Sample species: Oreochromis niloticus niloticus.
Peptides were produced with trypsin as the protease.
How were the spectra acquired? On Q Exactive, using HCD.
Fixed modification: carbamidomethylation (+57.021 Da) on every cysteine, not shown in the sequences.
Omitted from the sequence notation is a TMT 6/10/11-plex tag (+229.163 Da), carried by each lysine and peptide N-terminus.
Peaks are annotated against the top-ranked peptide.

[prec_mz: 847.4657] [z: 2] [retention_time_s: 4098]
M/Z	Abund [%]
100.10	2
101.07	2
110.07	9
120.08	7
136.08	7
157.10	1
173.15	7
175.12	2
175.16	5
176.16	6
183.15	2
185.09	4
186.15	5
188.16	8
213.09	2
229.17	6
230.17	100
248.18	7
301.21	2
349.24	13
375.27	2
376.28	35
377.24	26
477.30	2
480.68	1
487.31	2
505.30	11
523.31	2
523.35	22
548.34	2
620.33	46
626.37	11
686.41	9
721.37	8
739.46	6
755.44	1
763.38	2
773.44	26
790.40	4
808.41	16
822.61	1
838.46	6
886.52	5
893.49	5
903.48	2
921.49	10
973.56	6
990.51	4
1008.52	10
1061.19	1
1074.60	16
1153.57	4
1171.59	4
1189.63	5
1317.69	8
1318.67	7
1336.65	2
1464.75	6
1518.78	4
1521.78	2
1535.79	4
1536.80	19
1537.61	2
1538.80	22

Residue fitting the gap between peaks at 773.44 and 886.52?
A difference of 113.08 is observed; it matches leucine or isoleucine (L/I), residue mass 113.08.

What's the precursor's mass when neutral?
M = (m/z − 1.00728) × 2 = 1692.917 Da.

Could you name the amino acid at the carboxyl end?
K = lysine.

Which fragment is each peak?
intact tag	230.17
b3	620.33
y1	376.28
b1	377.24
y4	773.44
y2	523.35
y7	1074.60
b5	808.41
a1	349.24
b2	505.30
b6	921.49
b7	1008.52
y3	686.41
y9	1317.69
b4	721.37
imm(F)	120.08
imm(Y)	136.08
b9	1318.67
y6	973.56
prec-18^2	838.46
y8	1189.63
y5	886.52
a6	893.49
b8	1171.59
b7-18	990.51
b5-18	790.40
b8-18	1153.57
imm(Q)	101.07
a2	477.30
b6-18	903.48

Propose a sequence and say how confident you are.
1. FQDTSISYFK | almost certain

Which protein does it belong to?
FERM domain containing kindlin 3b (FERMT3, I3JCW0), residues 364 to 373.

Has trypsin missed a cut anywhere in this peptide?
None were missed.

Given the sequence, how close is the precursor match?
Theory gives m/z 847.4637; the error is then +2.3 ppm.

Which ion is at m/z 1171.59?
It is b8 at m/z 1171.59: the first 8 residues (FQDTSISY), charge 1+.